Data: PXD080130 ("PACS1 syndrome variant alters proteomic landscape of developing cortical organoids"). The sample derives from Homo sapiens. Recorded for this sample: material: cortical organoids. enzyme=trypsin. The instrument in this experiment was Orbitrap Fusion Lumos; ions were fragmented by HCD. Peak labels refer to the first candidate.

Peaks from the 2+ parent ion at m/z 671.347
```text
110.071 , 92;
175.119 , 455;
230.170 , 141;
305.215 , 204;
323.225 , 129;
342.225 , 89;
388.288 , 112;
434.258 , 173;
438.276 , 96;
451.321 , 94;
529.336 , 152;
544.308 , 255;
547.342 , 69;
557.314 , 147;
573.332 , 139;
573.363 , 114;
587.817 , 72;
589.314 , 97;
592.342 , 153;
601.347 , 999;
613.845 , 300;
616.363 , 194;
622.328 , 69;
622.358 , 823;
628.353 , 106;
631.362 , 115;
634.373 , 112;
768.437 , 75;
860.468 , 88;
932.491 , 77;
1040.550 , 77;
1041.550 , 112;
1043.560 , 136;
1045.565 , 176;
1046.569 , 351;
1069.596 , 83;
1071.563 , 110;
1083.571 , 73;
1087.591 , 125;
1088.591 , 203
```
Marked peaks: y1 175.119; y5 628.353; b1 434.258; b2 547.342; b2-H2O 529.336; b3-H3PO4 616.363; b7-H3PO4 1069.596; p-H3PO4(2+) 622.358; whole tag 305.215
Suggested sequence: [TMTpro]-ELS[Phospho]PEARR, 0.98
Calculated monoisotopic mass: 1340.6774 Da | Bond coverage: 4 of 7 | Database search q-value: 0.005 | Protein: Coiled-coil domain-containing protein 167 (CCDC167, Q9P0B6) | Location: 40-47 | Taxon: Homo sapiens